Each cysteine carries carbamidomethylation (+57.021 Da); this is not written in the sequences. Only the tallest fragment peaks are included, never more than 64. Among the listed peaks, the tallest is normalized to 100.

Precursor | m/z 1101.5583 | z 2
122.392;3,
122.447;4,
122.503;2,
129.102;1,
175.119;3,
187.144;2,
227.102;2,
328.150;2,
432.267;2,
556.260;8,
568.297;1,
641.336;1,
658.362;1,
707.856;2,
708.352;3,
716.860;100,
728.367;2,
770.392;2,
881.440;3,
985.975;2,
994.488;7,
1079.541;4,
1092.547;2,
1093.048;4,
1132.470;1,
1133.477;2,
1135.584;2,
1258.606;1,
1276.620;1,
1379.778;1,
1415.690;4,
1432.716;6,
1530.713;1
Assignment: TLPETLDPAEYNISPETRR (probable)
Modifications: none
Error: +2.6 ppm
Matched intensity: 89%
Cleavages seen: 7 of 18
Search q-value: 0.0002
From protein: NADH dehydrogenase [ubiquinone] 1 beta subcomplex subunit 4 (NDUFB4, O95168)
Observed mass: 2201.102 Da
Residues whose order the peaks leave open: T1-L2, P3-E4, T5-D7, P8-E10, Y11-S14, P15-E16, T17-R18
Fragment annotation:
- y1, 175.12
- a2, 187.14
- int(PE), 227.10
- int(PET), 328.15
- y3, 432.27
- int(PETLD), 556.26
- y9++, 568.30
- y5-NH3, 641.34
- y5, 658.36
- y12-H2O++, 707.86
- y12-NH3++, 708.35
- y12++, 716.86
- y6-NH3, 728.37
- b7, 770.39
- y15++, 881.44
- y17-NH3++, 985.98
- y17++, 994.49
- precursor-H2O++, 1092.55
- precursor-NH3++, 1093.05
- y9, 1135.58
- y12-NH3, 1415.69
- y12, 1432.72
- y13-NH3, 1530.71

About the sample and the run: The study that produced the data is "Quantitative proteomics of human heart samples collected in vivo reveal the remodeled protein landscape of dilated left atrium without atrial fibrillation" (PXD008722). Taxonomy: Homo sapiens. Conditions of this sample: material: right atrium biopsy; clinical group: mitral valve regurgitation; fraction: 8. Peptides were generated by digestion with trypsin. Acquisition details: instrument Q Exactive, fragmentation HCD.